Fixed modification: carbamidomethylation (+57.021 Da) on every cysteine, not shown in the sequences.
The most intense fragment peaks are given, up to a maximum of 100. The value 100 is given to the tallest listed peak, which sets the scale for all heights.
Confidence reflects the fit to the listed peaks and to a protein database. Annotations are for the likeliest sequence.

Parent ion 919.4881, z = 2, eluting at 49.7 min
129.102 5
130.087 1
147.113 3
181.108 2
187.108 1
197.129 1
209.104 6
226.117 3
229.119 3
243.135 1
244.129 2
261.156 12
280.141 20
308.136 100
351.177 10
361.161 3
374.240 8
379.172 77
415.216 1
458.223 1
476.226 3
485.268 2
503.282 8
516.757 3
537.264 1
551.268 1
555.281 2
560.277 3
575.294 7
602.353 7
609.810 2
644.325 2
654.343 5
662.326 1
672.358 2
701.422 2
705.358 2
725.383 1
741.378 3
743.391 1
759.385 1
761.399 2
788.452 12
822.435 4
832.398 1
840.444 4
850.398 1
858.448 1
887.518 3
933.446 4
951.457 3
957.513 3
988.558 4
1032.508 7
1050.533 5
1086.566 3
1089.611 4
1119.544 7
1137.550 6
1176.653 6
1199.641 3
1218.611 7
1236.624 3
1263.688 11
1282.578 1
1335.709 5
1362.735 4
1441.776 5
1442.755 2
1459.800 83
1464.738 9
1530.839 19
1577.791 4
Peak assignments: 147.113 y1 +K; 261.156 y2 +N; 374.240 y3 +I; 503.282 y4 +E; 602.353 y5 +V; 701.422 y6 +V; 788.452 y7 +S; 887.518 y8 +V; 988.558 y9 +T; 1089.611 y10 +T; 1176.653 y11 +S; 1263.688 y12 +S; 1362.735 y13 +V; 1459.800 y14 +P; 1530.839 y15 +A; 308.136 b3 +(ac)-GAH; 379.172 b4 +A; 476.226 b5 +P; 575.294 b6 +V; 662.326 b7 +S; 850.398 b9 +ST; 951.457 b10 +T; 1050.533 b11 +V; 1137.550 b12 +S; 1236.624 b13 +V; 1335.709 b14 +V; 1464.738 b15 +E; 129.102 y1-18; 130.087 y1-17; 244.129 y2-17; 485.268 y4-18; 1441.776 y14-18; 1442.755 y14-17; 361.161 b4-18; 458.223 b5-18; 644.325 b7-18; 832.398 b9-18; 933.446 b10-18; 1032.508 b11-18; 516.757 b11-18^2; 1119.544 b12-18; 560.277 b12-18^2; 1218.611 b13-18; 609.810 b13-18^2; 280.141 a3; 351.177 a4; 181.108 int AH-28; 187.108 int VS; 197.129 int PV; 209.104 int AH; 229.119 int VE; 243.135 int EI; 415.216 int SVVE
Hits:
1. (ac)-GAHAPVSSTTVSVVEINK (0.99)
Mass error: +1.9 ppm
Bonds covered: 15 of 17
Protein: Aquaporin (SMACR_08513, A0A8S8ZNA3)
Protein's organism: Sordaria macrospora
Measured neutral mass: 1836.962 Da

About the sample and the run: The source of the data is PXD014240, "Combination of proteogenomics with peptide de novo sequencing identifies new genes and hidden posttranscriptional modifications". The specimen is from Sordaria macrospora. Recorded for this sample: strain: R19027 (wild type); genotype: wild type; genome: PRJNA391581; material: mycelium; time: 7 days; medium: BMM liquid medium; method: trypsin digestion, pH 8. enzyme=trypsin.